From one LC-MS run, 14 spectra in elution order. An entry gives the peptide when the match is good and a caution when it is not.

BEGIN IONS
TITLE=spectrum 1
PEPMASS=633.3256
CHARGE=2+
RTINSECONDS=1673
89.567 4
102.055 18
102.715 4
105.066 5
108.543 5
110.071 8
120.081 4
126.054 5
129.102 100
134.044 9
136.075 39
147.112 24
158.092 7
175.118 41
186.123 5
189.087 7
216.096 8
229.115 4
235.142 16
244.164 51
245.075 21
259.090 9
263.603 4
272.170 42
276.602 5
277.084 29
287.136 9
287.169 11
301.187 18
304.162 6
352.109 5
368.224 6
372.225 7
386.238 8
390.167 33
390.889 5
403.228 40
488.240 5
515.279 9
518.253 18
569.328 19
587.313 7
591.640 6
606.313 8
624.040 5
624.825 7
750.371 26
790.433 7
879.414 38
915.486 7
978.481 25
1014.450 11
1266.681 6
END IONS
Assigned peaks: [(175.118, "y1 +R"), (272.170, "y2 +P"), (488.240, "y4 +SE"), (587.313, "y5 +V"), (750.371, "y6 +Y"), (879.414, "y7 +E"), (978.481, "y8 +V"), (287.169, "b3 +TGK"), (386.238, "b4 +V"), (515.279, "b5 +E"), (158.092, "y1-17"), (368.224, "b4-18"), (102.055, "Imm-E"), (136.075, "Imm-Y")]
Sequences that fit:
#1 TGKVEYVSEPR with an M+1 precursor	90%

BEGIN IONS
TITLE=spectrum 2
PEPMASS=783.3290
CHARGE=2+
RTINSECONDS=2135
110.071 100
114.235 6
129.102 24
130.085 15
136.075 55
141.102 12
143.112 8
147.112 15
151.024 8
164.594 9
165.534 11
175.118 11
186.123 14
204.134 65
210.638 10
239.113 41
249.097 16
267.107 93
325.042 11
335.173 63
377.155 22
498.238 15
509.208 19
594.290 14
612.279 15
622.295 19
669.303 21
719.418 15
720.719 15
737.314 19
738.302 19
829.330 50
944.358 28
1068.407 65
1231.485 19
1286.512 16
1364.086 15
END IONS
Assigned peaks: [(204.134, "y1 +K(cam)"), (335.173, "y2 +M"), (498.238, "y3 +Y"), (612.279, "y5 +GG"), (669.303, "y6 +G"), (829.330, "y7 +C(cam)"), (944.358, "y8 +D"), (267.107, "b2 +HE"), (509.208, "b4 +QN"), (622.295, "b5 +I"), (737.314, "b6 +D"), (1068.407, "b10"), (1231.485, "b11 +Y"), (186.123, "y1-18"), (249.097, "b2-18"), (377.155, "b3-18"), (239.113, "a2"), (110.071, "Imm-H"), (136.075, "Imm-Y")]
Sequences that fit:
#1 HEQNIDC(cam)GGGYMK(cam)	50%
#2 HEQNIDC(cam)GGGYM(cam)K	25%

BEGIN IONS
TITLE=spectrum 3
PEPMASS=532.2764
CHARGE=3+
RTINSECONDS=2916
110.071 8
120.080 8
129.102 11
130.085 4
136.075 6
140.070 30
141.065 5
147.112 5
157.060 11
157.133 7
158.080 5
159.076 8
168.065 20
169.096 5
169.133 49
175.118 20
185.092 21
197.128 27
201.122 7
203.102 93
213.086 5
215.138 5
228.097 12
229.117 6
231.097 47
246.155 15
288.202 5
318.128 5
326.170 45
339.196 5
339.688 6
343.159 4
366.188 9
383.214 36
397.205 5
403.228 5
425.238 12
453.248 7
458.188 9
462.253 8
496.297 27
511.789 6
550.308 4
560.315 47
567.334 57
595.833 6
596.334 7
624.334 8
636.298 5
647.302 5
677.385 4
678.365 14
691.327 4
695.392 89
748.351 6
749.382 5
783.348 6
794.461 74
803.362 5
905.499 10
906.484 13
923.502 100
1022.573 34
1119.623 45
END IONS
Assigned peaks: [(175.118, "y1 +R"), (246.155, "y2 +A"), (383.214, "y3 +H"), (496.297, "y4 +I"), (567.334, "y5 +A"), (695.392, "y6 +Q"), (794.461, "y7 +V"), (923.502, "y8 +E"), (462.253, "y8^2"), (1022.573, "y9 +V"), (511.789, "y9^2"), (1119.623, "y10 +P"), (560.315, "y10^2"), (595.833, "y11^2 +A"), (231.097, "b2 +TE"), (318.128, "b3 +S"), (366.188, "y3-17"), (550.308, "y5-17"), (678.365, "y6-17"), (339.688, "y6-17^2"), (905.499, "y8-18"), (906.484, "y8-17"), (453.248, "y8-18^2"), (213.086, "b2-18"), (458.188, "b5-18"), (783.348, "b8-18"), (203.102, "a2"), (141.065, "int. SA-18"), (159.076, "int. SA"), (169.096, "int. AP"), (169.133, "int. PV-28"), (197.128, "int. PV"), (201.122, "int. VE-28"), (229.117, "int. VE"), (326.170, "int. PVE"), (343.159, "int. SSAP"), (397.205, "int. APVE"), (425.238, "int. PVEV"), (624.334, "int. PVEVQA"), (110.071, "Imm-H"), (596.334, "y11^2 M+1")]
Sequences that fit:
#1 TESSAPVEVQAIHAR	75%

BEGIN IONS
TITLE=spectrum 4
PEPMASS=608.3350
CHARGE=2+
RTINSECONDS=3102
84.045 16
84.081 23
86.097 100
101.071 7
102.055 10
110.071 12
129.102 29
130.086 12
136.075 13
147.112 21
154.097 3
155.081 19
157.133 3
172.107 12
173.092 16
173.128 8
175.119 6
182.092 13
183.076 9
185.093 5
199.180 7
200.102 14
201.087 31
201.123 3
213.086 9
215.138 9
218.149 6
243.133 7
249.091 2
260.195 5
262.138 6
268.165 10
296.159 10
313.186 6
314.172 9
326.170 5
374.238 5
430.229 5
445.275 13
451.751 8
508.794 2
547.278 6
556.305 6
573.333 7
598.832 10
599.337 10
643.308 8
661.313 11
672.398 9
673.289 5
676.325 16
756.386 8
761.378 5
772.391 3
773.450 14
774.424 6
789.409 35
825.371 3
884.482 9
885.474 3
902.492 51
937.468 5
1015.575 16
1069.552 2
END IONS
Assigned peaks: [(147.112, "y1 +K"), (260.195, "y2 +I"), (374.238, "y3 +N"), (445.275, "y4 +A"), (573.333, "y5 +Q"), (672.398, "y6 +V"), (773.450, "y7 +T"), (902.492, "y8 +E"), (451.751, "y8^2"), (1015.575, "y9 +I"), (200.102, "b2 +QA"), (313.186, "b3 +I"), (129.102, "y1-18"), (130.086, "y1-17"), (556.305, "y5-17"), (884.482, "y8-18"), (182.092, "b2-18"), (183.076, "b2-17"), (296.159, "b3-17"), (937.468, "b9-18"), (101.071, "a1"), (172.107, "a2"), (598.832, "prec-18^2"), (173.128, "int. TV-28"), (201.123, "int. TV"), (215.138, "int. IE-28"), (243.133, "int. IE"), (314.172, "int. AIE"), (84.045, "Imm-E-18"), (84.081, "Imm-K-17"), (86.097, "Imm-L/I"), (102.055, "Imm-E"), (599.337, "prec-18^2 M+1")]
Sequences that fit:
#1 QAIETVQANIK with an M+1 precursor	70%
#2 Q(deam)AIETVQANIK	20%

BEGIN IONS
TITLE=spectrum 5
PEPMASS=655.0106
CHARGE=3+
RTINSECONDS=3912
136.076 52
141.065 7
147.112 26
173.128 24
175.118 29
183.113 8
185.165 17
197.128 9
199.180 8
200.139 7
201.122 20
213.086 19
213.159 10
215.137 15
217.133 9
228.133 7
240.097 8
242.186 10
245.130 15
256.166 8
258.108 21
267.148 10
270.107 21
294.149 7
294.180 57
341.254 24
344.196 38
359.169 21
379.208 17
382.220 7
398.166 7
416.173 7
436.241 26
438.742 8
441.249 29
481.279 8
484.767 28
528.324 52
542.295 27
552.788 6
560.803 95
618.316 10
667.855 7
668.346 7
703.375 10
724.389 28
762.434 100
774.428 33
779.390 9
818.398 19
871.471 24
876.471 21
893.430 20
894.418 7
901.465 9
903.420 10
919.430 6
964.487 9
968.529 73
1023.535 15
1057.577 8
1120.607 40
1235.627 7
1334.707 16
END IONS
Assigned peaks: [(175.118, "y1 +R"), (528.324, "y4 +PQK"), (762.434, "y6 +PH"), (876.471, "y7 +N"), (438.742, "y7^2"), (1023.535, "y8 +F"), (1120.607, "y9 +P"), (560.803, "y9^2"), (1235.627, "y10 +D"), (618.316, "y10^2"), (1334.707, "y11 +V"), (667.855, "y11^2"), (724.389, "y12^2 +I"), (416.173, "b4"), (141.065, "b2-18"), (270.107, "b3-18"), (398.166, "b4-18"), (359.169, "int. PFN")]
Sequences that fit:
#1 GTEQVIVDPFNPHPQKR with an M+1 precursor	99%

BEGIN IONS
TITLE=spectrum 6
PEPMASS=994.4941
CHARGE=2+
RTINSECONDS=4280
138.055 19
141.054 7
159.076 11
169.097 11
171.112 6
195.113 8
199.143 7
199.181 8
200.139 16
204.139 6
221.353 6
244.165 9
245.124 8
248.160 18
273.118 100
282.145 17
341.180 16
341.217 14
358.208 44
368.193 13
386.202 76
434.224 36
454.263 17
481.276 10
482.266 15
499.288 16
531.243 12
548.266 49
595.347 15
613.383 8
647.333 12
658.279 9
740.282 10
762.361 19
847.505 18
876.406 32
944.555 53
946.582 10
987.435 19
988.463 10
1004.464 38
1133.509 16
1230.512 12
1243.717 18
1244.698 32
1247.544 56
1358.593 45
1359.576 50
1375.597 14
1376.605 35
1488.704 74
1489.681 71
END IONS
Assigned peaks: [(248.160, "y2 +TK"), (434.224, "y4 +GE"), (548.266, "y5 +N"), (647.333, "y6 +V"), (762.361, "y7 +D"), (876.406, "y8 +N"), (1004.464, "y9 +Q"), (1133.509, "y10 +E"), (1247.544, "y11 +N"), (1375.597, "y12 +Q"), (1488.704, "y13 +L"), (159.076, "b2 +SA"), (273.118, "b3 +N"), (386.202, "b4 +L"), (499.288, "b5 +L"), (531.243, "y5-17"), (987.435, "y9-17"), (1230.512, "y11-17"), (1358.593, "y12-17"), (368.193, "b4-18"), (481.276, "b5-18"), (482.266, "b5-17"), (595.347, "b6-17"), (245.124, "a3"), (358.208, "a4"), (341.217, "int. NLL"), (1376.605, "y12 M+1")]
Sequences that fit:
#1 SANLLLQNEQNDVNGETK with an M+1 precursor	99%

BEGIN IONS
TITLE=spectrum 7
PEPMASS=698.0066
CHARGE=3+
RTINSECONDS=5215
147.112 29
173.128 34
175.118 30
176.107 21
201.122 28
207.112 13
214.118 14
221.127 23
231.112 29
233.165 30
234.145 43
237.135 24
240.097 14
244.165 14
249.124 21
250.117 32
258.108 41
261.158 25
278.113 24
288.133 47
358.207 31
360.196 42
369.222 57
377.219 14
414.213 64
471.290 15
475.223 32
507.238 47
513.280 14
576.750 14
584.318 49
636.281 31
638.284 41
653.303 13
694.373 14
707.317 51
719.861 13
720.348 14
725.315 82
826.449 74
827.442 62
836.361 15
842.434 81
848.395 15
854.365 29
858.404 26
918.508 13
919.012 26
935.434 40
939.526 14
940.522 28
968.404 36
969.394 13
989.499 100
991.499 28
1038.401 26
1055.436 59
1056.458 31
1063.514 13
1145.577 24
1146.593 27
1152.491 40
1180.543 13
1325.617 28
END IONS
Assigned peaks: [(175.118, "y1 +R"), (360.196, "y3 +NA"), (475.223, "y4 +D"), (638.284, "y5 +Y"), (725.315, "y6 +S"), (854.365, "y7 +E"), (968.404, "y8 +N"), (1055.436, "y9 +S"), (1152.491, "y10 +P"), (576.750, "y10^2"), (414.213, "b3 +LYH"), (513.280, "b4 +V"), (584.318, "b5 +A"), (826.449, "b7 +LE"), (939.526, "b8 +L"), (707.317, "y6-18"), (836.361, "y7-18"), (1038.401, "y9-17"), (940.522, "b8 M+1")]
Sequences that fit:
#1 LYHVALELPSNESYDNAR with an M+1 precursor	99%

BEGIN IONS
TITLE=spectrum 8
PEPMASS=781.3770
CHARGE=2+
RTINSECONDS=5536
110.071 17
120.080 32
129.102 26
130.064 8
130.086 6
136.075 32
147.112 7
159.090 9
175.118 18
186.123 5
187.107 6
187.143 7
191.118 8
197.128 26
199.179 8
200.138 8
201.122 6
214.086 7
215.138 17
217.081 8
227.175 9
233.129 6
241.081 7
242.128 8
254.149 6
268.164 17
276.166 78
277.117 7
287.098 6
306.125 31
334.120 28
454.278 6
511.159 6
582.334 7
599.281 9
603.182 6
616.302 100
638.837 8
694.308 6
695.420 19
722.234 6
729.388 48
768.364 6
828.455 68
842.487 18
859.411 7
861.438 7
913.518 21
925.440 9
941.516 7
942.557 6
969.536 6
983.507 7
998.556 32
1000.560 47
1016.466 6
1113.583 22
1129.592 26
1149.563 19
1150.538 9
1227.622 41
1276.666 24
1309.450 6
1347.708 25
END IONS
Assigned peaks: [(175.118, "y1 +R"), (276.166, "y2 +T"), (616.302, "y5 +PQD"), (729.388, "y6 +L"), (828.455, "y7 +V"), (998.556, "y9 +GI"), (1113.583, "y10 +D"), (1227.622, "y11 +N"), (334.120, "b2 +M(ox)W"), (599.281, "y5-17"), (603.182, "b5-17"), (768.364, "b7-64"), (306.125, "a2"), (217.081, "int. DT"), (287.098, "int. NDG"), (159.090, "Imm-W")]
Sequences that fit:
#1 M(ox)WNDGIVLPQDTR with an M+1 precursor	85%
#2 MW(ox)NDGIVLPQDTR with an M+1 precursor	15%

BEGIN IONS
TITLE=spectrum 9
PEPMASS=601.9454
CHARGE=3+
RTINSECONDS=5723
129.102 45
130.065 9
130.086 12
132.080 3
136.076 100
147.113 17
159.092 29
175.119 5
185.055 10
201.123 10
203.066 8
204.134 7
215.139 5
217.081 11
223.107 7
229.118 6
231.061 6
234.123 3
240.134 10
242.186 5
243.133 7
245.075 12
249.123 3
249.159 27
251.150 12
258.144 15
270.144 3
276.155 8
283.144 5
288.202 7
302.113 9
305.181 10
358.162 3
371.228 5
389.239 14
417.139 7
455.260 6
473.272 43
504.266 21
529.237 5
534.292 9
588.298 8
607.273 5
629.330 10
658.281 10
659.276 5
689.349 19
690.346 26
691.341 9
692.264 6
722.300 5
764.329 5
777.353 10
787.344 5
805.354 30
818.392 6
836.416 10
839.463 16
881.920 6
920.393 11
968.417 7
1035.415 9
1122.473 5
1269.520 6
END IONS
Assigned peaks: [(147.113, "y1 +K"), (276.155, "y2 +E"), (389.239, "y3 +L"), (504.266, "y4 +D"), (690.346, "y5 +W"), (920.393, "y7 +DD"), (1035.415, "y8 +D"), (1269.520, "y10 +FS"), (534.292, "b4"), (764.329, "b12^2"), (129.102, "y1-18"), (130.086, "y1-17"), (258.144, "y2-18"), (371.228, "y3-18"), (249.159, "a2"), (185.055, "int. SD-18"), (201.123, "int. DL-28"), (203.066, "int. SD"), (215.139, "int. LE-28"), (229.118, "int. DL"), (231.061, "int. DD"), (242.186, "int. LK"), (243.133, "int. LE"), (302.113, "int. DW"), (358.162, "int. DLE"), (417.139, "int. DDW"), (136.076, "Imm-Y"), (159.092, "Imm-W")]
Sequences that fit:
#1 YLKEFSDDDWDLEK with an M+1 precursor	99%

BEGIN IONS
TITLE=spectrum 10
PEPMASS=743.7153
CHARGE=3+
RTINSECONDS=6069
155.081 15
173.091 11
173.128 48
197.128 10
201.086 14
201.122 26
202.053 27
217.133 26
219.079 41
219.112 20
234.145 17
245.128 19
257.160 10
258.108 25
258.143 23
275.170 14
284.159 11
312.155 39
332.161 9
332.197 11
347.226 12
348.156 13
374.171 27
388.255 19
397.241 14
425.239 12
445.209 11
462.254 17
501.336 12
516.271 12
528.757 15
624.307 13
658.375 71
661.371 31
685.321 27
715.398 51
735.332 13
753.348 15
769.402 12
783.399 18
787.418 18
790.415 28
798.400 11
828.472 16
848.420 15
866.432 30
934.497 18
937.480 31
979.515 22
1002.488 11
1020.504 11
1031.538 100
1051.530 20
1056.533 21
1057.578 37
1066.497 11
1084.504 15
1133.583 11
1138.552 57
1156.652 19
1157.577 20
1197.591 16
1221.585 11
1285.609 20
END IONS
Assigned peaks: [(234.145, "y2 +SK"), (347.226, "y3 +I"), (462.254, "y4 +D"), (658.375, "y6 +PV"), (787.418, "y7 +E"), (1031.538, "y9 +PF"), (516.271, "y9^2"), (219.079, "b2 +AM(ox)"), (332.161, "b3 +L"), (1084.504, "b10"), (1197.591, "b11 +I"), (769.402, "y7-18"), (155.081, "b2-64"), (1020.504, "b10-64"), (1066.497, "b10-18"), (312.155, "int. PVD"), (374.171, "int. PFE"), (425.239, "int. PVDI"), (685.321, "int. PFEPVD")]
Sequences that fit:
#1 AM(ox)LESQGHTLIPFEPVDISK with an M+1 precursor	99%

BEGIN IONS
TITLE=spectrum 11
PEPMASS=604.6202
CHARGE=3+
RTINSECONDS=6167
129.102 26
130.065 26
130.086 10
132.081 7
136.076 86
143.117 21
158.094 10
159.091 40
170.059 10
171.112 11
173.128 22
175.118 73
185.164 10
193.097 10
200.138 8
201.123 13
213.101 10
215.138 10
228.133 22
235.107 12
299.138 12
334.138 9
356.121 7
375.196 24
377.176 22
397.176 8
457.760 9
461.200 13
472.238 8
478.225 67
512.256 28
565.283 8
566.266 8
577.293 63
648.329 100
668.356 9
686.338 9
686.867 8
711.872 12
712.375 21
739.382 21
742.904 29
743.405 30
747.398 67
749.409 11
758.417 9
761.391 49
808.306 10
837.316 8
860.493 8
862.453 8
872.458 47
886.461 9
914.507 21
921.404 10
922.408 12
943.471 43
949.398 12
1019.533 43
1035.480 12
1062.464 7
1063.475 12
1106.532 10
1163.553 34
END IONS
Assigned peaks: [(175.118, "y1 +R"), (375.196, "y3 +AE"), (512.256, "y4 +H"), (739.382, "y6 +NL"), (943.471, "y8 +GF"), (472.238, "y8^2"), (1106.532, "y9 +Y"), (1163.553, "y10 +G"), (158.094, "y1-17"), (334.138, "int. ADF"), (136.076, "Imm-Y"), (159.091, "Imm-W")]
Sequences that fit:
#1 WADFQGYGFNLHAER with an M+1 precursor	90%

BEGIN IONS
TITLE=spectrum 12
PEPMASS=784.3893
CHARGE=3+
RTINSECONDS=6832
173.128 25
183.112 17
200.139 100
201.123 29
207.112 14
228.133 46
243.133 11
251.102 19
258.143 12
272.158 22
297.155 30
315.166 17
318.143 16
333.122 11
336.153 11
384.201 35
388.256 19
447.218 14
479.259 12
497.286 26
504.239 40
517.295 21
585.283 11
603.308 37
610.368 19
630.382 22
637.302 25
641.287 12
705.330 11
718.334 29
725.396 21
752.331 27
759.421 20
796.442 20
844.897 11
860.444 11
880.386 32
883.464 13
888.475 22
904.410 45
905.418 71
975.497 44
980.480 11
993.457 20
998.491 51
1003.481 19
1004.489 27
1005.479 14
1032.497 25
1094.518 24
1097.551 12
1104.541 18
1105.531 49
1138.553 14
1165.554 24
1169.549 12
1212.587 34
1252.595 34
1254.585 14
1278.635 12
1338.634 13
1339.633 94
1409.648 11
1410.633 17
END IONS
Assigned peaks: [(388.256, "y3 +LQK"), (517.295, "y4 +E"), (630.382, "y5 +I"), (759.421, "y6 +E"), (888.475, "y7 +E"), (975.497, "y8 +S"), (1138.553, "y9 +Y"), (384.201, "b3 +FVH"), (497.286, "b4 +L"), (610.368, "b5 +L"), (725.396, "b6 +D"), (796.442, "b7 +A"), (883.464, "b8 +S"), (998.491, "b9 +D"), (1097.551, "b10 +V"), (1212.587, "b11 +D"), (258.143, "y2-17"), (980.480, "b9-18"), (479.259, "int. HLLD")]
Sequences that fit:
#1 FVHLLDASDVDYSEEIELQK with an M+1 precursor	99%

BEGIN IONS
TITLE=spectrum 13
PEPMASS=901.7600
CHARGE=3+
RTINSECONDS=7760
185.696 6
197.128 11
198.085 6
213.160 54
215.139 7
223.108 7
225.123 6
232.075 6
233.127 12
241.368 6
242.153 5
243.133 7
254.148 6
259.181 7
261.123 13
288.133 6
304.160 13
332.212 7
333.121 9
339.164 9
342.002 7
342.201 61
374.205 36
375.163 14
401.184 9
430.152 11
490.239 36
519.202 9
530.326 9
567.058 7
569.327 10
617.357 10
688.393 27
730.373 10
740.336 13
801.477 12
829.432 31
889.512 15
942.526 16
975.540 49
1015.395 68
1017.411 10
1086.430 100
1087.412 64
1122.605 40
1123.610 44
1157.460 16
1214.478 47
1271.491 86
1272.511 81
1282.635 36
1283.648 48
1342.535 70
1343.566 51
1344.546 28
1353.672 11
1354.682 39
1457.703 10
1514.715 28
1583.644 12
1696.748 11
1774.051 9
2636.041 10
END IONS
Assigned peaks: [(304.160, "y2 +ER"), (490.239, "y3 +W"), (740.336, "y5 +SY"), (1015.395, "y7 +DC(cam)"), (1086.430, "y8 +A"), (1157.460, "y9 +A"), (1214.478, "y10 +G"), (1271.491, "y11 +G"), (1342.535, "y12 +A"), (213.160, "b2 +VI"), (342.201, "b3 +E"), (569.327, "b5 +IN"), (829.432, "b7 +PY"), (942.526, "b8 +L"), (1583.644, "y15-64"), (215.139, "int. IE-28"), (225.123, "int. IE-18"), (233.127, "int. PY-28"), (243.133, "int. IE"), (261.123, "int. PY"), (333.121, "int. M(ox)AGG"), (374.205, "int. PYL"), (375.163, "int. NPY")]
Sequences that fit:
#1 VIEINPYLLGTM(ox)AGGAADC(cam)SYWER with an M+1 precursor	99%

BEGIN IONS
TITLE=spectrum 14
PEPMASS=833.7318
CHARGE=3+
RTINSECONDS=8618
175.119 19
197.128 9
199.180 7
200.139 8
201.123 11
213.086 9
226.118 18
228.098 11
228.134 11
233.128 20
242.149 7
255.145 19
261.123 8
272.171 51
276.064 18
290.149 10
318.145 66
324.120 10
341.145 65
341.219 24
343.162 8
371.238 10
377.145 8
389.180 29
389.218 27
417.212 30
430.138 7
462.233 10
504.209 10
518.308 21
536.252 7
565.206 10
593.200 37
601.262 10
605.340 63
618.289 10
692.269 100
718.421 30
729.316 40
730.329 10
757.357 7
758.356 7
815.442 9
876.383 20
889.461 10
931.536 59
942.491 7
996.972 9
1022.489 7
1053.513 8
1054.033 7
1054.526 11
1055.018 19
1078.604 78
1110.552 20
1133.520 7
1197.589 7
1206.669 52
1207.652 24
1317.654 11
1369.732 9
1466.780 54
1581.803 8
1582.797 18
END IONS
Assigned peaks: [(175.119, "y1 +R"), (272.171, "y2 +P"), (371.238, "y3 +V"), (518.308, "y4 +F"), (605.340, "y5 +S"), (718.421, "y6 +L"), (931.536, "y8 +VN"), (1078.604, "y9 +F"), (1206.669, "y10 +Q"), (1369.732, "y11 +Y"), (1466.780, "y12 +P"), (1581.803, "y13 +D"), (276.064, "b2 +C(cam)D"), (430.138, "b4 +PG"), (593.200, "b5 +Y"), (692.269, "b6 +V"), (255.145, "y2-17"), (815.442, "y7-17"), (1054.526, "y18-18^2"), (1055.018, "y18-17^2"), (565.206, "a5"), (197.128, "int. VP"), (200.139, "int. NL-28"), (201.123, "int. LS"), (213.086, "int. DP"), (226.118, "int. PQ"), (228.134, "int. NL"), (233.128, "int. PY-28"), (261.123, "int. PY"), (318.145, "int. PGY"), (341.145, "int. PQD"), (389.180, "int. PYQ"), (417.212, "int. PGYV"), (462.233, "int. NLSF"), (504.209, "int. QDPY"), (536.252, "int. PYQF"), (601.262, "int. PQDPY"), (729.316, "int. PQDPYQ"), (1582.797, "y13 M+1")]
Sequences that fit:
#1 C(cam)DPGYVPQDPYQFVNLSFVPR with an M+1 precursor	98%

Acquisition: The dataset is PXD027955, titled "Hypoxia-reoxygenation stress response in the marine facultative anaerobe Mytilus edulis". The sample comes from Mytilus edulis. Sample conditions: material: digestive gland mitochondria; extract: phosphoprotein enrichment; treatment: normoxic control. enzyme=trypsin. For these measurements the instrument was Q Exactive.